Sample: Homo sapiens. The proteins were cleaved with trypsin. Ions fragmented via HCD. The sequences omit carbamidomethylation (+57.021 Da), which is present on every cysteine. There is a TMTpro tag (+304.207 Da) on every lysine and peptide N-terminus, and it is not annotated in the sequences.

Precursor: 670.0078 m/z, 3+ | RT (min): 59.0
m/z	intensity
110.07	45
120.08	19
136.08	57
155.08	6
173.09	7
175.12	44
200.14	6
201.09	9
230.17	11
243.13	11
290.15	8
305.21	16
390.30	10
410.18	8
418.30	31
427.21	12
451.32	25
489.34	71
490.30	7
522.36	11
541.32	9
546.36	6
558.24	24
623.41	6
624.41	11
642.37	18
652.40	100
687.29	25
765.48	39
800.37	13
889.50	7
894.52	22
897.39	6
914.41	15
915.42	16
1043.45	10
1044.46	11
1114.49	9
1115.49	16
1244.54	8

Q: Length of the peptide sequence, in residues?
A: The peptide has 14 residues.

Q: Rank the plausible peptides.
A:
#1 IAYLEAENLEMHDR - near certain, 99%

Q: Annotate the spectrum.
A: 110.07 is imm. H, 136.08 is imm. Y, 173.09 is int(EA-CO), 175.12 is y1, 201.09 is int(EA), 243.13 is int(LE), 290.15 is y2, 305.21 is tag ion, 390.30 is a1, 410.18 is y3-NH3, 418.30 is b1, 427.21 is y3, 489.34 is b2, 558.24 is y4, 624.41 is a3, 652.40 is b3, 687.29 is y5, 765.48 is b4, 800.37 is y6, 894.52 is b5, 897.39 is y7-NH3, 914.41 is y7, 915.42 is y7 M+1, 1043.45 is y8, 1044.46 is y8 M+1, 1114.49 is y9

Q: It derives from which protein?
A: Tuftelin (TUFT1, Q9NNX1), residues 330 to 343.

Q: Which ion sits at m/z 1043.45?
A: The ion y8 gives the peak at m/z 1043.45; it corresponds to the last 8 residues (ENLEMHDR), charge 1+.

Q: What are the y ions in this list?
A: y1, y2, y3, y4, y5, y6, y7, y8 and y9.

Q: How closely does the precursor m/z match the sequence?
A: Using the theoretical m/z of 670.0091, one obtains an error of -2.0 ppm.